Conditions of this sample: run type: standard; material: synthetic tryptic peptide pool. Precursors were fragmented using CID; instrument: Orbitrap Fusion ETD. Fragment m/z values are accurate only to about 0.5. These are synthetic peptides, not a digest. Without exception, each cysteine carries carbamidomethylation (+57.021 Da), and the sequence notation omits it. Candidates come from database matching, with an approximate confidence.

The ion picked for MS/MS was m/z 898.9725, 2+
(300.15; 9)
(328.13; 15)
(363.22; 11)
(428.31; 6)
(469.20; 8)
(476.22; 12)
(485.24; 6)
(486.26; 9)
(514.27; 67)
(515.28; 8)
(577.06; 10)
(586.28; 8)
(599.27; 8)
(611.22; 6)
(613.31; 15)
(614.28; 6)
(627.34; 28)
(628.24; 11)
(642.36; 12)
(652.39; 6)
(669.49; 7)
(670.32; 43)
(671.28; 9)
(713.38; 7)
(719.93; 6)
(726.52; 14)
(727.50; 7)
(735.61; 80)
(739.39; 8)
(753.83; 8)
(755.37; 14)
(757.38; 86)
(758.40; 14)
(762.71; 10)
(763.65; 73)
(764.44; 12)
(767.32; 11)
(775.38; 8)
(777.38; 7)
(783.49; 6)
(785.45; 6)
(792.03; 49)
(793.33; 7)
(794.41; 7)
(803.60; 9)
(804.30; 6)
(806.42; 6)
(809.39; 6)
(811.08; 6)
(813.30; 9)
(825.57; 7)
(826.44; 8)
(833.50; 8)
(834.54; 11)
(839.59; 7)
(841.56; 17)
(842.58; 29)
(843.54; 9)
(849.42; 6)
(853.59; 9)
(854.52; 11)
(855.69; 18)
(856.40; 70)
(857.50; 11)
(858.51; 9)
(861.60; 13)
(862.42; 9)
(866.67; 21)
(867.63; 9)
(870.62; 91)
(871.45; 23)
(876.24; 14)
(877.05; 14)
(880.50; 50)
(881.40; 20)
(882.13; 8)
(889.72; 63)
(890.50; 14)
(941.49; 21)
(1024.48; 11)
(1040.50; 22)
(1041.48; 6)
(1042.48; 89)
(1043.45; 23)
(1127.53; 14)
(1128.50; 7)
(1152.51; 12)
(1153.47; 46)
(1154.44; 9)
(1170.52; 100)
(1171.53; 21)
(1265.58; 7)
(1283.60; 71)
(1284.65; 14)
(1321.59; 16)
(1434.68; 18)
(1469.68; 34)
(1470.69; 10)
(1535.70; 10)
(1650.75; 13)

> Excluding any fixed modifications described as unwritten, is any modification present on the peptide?
Modifications to report: none.

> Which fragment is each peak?
363.22: y3 +TDK; 476.22: y4 +L; 613.31: y5 +H; 670.32: y6 +G; 757.38: y7 +S; 856.40: y8 +V; 1042.48: y9 +W; 1170.52: y10 +Q; 1283.60: y11 +I; 642.36: y11++; 1469.68: y12 +W; 735.61: y12++; 792.03: y13++ +I; 841.56: y14++ +V; 328.13: b3 +DVI; 514.27: b4 +W; 627.34: b5 +I; 755.37: b6 +Q; 941.49: b7 +W; 1040.50: b8 +V; 1127.53: b9 +S; 1321.59: b11 +GH; 1434.68: b12 +L; 1535.70: b13 +T; 1650.75: b14 +D; 739.39: y7-H2O; 1024.48: y9-H2O; 1152.51: y10-H2O; 1265.58: y11-H2O; 300.15: a3; 486.26: a4; 599.27: a5; 889.72: precursor-H2O++; 515.28: b4 iso1; 614.28: y5 iso1; 628.24: b5 iso1; 671.28: y6 iso1; 758.40: y7 iso1; 857.50: y8 iso1; 1041.48: b8 iso1; 1043.45: y9 iso1; 1128.50: b9 iso1; 1171.53: y10 iso1; 1284.65: y11 iso1; 1470.69: y12 iso1

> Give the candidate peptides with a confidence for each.
- DVIWIQWVSGHLTDK (confidence 0.99)

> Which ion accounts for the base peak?
That's y10 at m/z 1170.52, in other words the last 10 residues (QWVSGHLTDK), charge 1+.

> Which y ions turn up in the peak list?
y3, y4, y5, y6, y7, y8, y9, y10, y11, y12, y13 and y14.